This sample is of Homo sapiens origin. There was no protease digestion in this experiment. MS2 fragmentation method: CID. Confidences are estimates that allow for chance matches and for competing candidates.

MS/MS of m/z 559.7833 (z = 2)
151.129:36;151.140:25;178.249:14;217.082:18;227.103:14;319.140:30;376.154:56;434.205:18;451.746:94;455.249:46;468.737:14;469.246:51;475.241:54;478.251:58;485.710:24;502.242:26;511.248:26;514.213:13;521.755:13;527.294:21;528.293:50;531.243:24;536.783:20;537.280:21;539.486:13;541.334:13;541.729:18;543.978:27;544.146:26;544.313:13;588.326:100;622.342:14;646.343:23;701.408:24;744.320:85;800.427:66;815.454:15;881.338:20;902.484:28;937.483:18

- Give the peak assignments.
  319.14 -> y2 +HY | 475.24 -> y3 +R | 588.33 -> y4 +I | 701.41 -> y5 +I | 815.45 -> y6 +N | 902.48 -> y7 +S | 451.75 -> y7++ | 217.08 -> b2 +SE | 531.24 -> b5 +SNI | 800.43 -> b7 +IR | 937.48 -> b8 +H | 469.25 -> b8++ | 514.21 -> b5-NH3

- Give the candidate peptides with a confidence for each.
  SESNIIRHY
Probability correct: 99%
Other candidates: none in contention